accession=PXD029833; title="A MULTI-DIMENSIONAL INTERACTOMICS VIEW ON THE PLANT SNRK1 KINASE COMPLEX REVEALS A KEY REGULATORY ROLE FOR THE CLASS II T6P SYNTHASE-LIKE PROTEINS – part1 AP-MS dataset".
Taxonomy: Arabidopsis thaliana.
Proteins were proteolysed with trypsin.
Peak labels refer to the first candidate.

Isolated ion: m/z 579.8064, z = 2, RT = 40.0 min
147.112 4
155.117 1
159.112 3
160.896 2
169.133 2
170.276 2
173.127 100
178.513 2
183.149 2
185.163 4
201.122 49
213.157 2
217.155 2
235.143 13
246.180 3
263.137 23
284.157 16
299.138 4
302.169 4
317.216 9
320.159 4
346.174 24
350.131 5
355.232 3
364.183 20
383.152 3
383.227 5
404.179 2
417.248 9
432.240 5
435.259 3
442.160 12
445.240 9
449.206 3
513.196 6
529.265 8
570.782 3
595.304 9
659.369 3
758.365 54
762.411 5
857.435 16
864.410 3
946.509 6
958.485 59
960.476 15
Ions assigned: y(1) = 147.112 | y(2) = 246.180 | y(3) = 317.216 | y(4) = 432.240 | y(5) = 595.304 | y(6) = 758.365 | y(7) = 857.435 | y(8) = 958.485 | b(2) = 201.122 | b(3) = 302.169 | b(3)-H2O = 284.157 | b(4)-H2O = 383.227 | a(2) = 173.127 | internal-VY-CO = 235.143 | internal-VY = 263.137 | internal-TVY-H2O = 346.174 | internal-YDA = 350.131 | internal-TVY = 364.183 | internal-YYD = 442.160 | internal-YYDA = 513.196
Proposed peptides:
* SITVYYDAVK [0.99]
Formula: C54H83N11O17
Share of listed intensity explained: 80%
Backbone bonds with an ion: 8 of 9
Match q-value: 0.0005
Neutral mass: 1157.598 Da